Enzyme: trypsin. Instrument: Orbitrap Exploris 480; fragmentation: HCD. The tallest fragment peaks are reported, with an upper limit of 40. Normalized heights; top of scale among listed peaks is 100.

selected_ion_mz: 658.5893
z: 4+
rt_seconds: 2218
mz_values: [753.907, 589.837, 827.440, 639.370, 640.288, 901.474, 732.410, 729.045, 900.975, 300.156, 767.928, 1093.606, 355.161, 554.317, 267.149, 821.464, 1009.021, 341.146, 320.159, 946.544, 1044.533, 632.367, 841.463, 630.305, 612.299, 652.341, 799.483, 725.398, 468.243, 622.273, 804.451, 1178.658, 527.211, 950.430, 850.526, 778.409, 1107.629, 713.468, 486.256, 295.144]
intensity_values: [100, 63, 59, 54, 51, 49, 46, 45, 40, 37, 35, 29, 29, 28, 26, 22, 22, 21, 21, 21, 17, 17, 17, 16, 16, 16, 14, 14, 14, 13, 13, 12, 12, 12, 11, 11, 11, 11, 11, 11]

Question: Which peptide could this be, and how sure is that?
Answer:
1. GLEFPAGDYFAWVAGEAHTVRPIK - near certain, 99%

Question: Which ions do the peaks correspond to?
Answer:
300.156	b3
341.146	internal PAGD
554.317	y10 2+
589.837	y11 2+
639.370	y12 2+
713.468	y6
729.045	y20 3+
732.410	y13 2+
767.928	y14 2+
841.463	y15 2+
850.526	y7
950.430	b9
1009.021	y18 2+
1044.533	y19 2+
1107.629	y10
1178.658	y11

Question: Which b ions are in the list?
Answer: b3 and b9.

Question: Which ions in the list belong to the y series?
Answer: y6, y7, y10, y11, y12, y13, y14, y15, y18, y19 and y20.

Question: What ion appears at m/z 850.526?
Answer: The ion at m/z 850.526 is y7, corresponding to the last 7 residues (HTVRPIK), charge 1+.